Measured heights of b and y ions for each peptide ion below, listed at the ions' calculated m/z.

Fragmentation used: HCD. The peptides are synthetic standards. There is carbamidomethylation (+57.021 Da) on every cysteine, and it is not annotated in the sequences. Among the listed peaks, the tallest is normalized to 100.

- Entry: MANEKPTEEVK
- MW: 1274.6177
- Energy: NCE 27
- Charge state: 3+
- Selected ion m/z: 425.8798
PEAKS
mass_to_charge:572.796 ab:100 assignment:y(10)++
mass_to_charge:537.277 ab:43 assignment:y(9)++
mass_to_charge:702.367 ab:40 assignment:y(6)
mass_to_charge:246.181 ab:19 assignment:y(2)
mass_to_charge:203.085 ab:12 assignment:b(2)
mass_to_charge:147.113 ab:11 assignment:y(1)
mass_to_charge:351.687 ab:7 assignment:y(6)++
mass_to_charge:830.462 ab:6 assignment:y(7)
mass_to_charge:415.735 ab:5 assignment:y(7)++
mass_to_charge:480.256 ab:4 assignment:y(8)++
mass_to_charge:605.314 ab:4 assignment:y(5)
mass_to_charge:317.128 ab:2 assignment:b(3)
mass_to_charge:375.224 ab:2 assignment:y(3)
mass_to_charge:504.266 ab:2 assignment:y(4)
mass_to_charge:959.504 ab:2 assignment:y(8)

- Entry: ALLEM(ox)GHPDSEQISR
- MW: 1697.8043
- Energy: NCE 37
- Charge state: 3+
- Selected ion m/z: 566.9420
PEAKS
mass_to_charge:931.448 ab:100 assignment:y(8)
mass_to_charge:185.128 ab:25 assignment:b(2)
mass_to_charge:719.368 ab:23 assignment:y(6)
mass_to_charge:757.849 ab:11 assignment:y(13)++
mass_to_charge:503.294 ab:9 assignment:y(4)
mass_to_charge:534.757 ab:9 assignment:y(9)++
mass_to_charge:636.786 ab:9 assignment:y(11)++
mass_to_charge:701.307 ab:8 assignment:y(12)++
mass_to_charge:834.395 ab:8 assignment:y(7)
mass_to_charge:175.119 ab:6 assignment:y(1)
mass_to_charge:466.228 ab:6 assignment:y(8)++
mass_to_charge:262.151 ab:5 assignment:y(2)
mass_to_charge:1125.528 ab:5 assignment:y(10)
mass_to_charge:375.235 ab:4 assignment:y(3)
mass_to_charge:563.268 ab:4 assignment:y(10)++
mass_to_charge:632.336 ab:3 assignment:y(5)
mass_to_charge:1068.507 ab:3 assignment:y(9)
mass_to_charge:298.213 ab:2 assignment:b(3)

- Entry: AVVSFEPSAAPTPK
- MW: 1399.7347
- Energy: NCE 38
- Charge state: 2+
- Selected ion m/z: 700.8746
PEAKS
mass_to_charge:768.425 ab:100 assignment:y(8)
mass_to_charge:171.113 ab:87 assignment:b(2)
mass_to_charge:244.166 ab:86 assignment:y(2)
mass_to_charge:442.266 ab:51 assignment:y(4)
mass_to_charge:513.303 ab:24 assignment:y(5)
mass_to_charge:1131.568 ab:19 assignment:y(11)
mass_to_charge:270.181 ab:15 assignment:b(3)
mass_to_charge:897.468 ab:14 assignment:y(9)
mass_to_charge:671.372 ab:12 assignment:y(7)
mass_to_charge:384.716 ab:11 assignment:y(8)++
mass_to_charge:584.340 ab:11 assignment:y(6)
mass_to_charge:1044.536 ab:9 assignment:y(10)
mass_to_charge:345.213 ab:7 assignment:y(3)
mass_to_charge:147.113 ab:6 assignment:y(1)
mass_to_charge:357.213 ab:5 assignment:b(4)
mass_to_charge:1230.636 ab:4 assignment:y(12)